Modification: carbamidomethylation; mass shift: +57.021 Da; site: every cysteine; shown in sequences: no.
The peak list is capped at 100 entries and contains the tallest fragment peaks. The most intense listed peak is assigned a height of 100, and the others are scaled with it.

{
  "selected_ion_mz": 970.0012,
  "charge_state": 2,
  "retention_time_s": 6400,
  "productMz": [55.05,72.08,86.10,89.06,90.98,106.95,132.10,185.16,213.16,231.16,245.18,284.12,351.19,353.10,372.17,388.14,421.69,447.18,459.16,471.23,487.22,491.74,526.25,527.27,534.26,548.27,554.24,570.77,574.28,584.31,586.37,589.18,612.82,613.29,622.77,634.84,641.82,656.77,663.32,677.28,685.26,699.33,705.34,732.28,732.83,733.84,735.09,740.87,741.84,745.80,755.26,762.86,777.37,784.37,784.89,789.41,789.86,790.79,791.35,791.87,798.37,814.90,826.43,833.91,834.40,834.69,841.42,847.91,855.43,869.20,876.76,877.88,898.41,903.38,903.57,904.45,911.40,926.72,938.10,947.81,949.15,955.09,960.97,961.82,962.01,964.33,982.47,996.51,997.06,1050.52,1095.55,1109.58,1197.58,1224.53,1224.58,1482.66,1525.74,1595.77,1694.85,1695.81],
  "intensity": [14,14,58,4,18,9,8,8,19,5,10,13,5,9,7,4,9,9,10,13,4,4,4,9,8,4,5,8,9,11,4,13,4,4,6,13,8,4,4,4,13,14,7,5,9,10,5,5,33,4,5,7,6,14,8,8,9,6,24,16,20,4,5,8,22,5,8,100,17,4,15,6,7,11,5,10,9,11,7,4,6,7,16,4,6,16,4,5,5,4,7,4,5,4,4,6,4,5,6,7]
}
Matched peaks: y1 (132.10); y2 (245.18); y5 (586.37); b5 (471.23); b6 (584.31); b7 (699.33); b10 (982.47); b10++ (491.74); b11 (1095.55); b11++ (548.27); b12 (1224.58); b14 (1482.66); b14++ (741.84); b15 (1595.77); b15++ (798.37); b16 (1694.85); b16++ (847.91); b17++ (904.45); b14-H2O++ (732.83); b15-NH3++ (789.86); internal IEE (372.17); internal EEE (388.14); internal PDAIE (526.25); imm V (72.08); imm L/I (86.10)
Match: GREAGLDPDAIEEELVIL 99%
Modifications: none | Elemental formula: C84H139N21O31 | Calculated monoisotopic mass: 1937.9946 Da | Taxon: Haloferax mediterranei | Order not fixed by the main ion series: G1-G5, P8-A10

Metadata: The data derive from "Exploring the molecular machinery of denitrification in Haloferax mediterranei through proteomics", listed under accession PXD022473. The sample analysed here came from Haloferax mediterranei ATCC 33500. Experimental condition: strain: R-4 (ATCC 33500); material: membrane fraction (detergent micelles); genotype: wild type; treatment: anaerobic with 50 mM nitrate (denitrifying); time: 6 days anaerobic incubation; medium: 20% salt water with 0.5% yeast extract; extract: Triton X-100 solubilised membrane proteins; method: reversed-phase peptide LC, positive ESI QTOF, Auto MS/MS. Digestion was done with trypsin. Fragmentation type: CID.